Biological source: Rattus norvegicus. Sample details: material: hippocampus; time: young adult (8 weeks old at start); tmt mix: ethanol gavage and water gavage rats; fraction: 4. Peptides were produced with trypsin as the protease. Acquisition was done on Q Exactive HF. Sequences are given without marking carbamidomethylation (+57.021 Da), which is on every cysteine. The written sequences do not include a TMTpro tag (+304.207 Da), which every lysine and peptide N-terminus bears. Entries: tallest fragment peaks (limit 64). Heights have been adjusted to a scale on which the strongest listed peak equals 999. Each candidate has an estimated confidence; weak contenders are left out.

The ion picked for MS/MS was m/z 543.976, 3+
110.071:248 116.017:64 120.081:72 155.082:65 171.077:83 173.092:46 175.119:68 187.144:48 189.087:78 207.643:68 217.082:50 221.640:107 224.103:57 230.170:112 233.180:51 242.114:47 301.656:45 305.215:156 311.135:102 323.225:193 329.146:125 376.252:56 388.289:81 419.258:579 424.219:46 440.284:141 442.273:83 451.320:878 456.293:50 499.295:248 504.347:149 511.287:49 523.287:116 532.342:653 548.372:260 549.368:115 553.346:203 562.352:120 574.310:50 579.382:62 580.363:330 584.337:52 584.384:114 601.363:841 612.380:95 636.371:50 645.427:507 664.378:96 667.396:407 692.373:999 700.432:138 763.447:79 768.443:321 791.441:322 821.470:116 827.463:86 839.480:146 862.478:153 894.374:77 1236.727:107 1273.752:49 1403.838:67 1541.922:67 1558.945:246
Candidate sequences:
- NICVATSEK (very strong)
Backbone bonds with an ion: 8 of 8
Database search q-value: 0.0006
Species: Rattus norvegicus
Measured neutral mass: 1628.906 Da
Residues whose order the peaks leave open: none
Peak identities: internal AT-H2O 155.082, internal TS-H2O 171.077, internal AT 173.092, internal TS 189.087, internal SE 217.082, whole tag 305.215, b1+ 419.258, y1+ 451.320, a2+ 504.347, b2+ 532.342, y2-H2O+ 562.352, y2+ 580.363, a3+ 664.378, y3+ 667.396, b3+ 692.373, a4+ 763.447, y4+ 768.443, b4+ 791.441, y5-H2O+ 821.470, y5+ 839.480, b5+ 862.478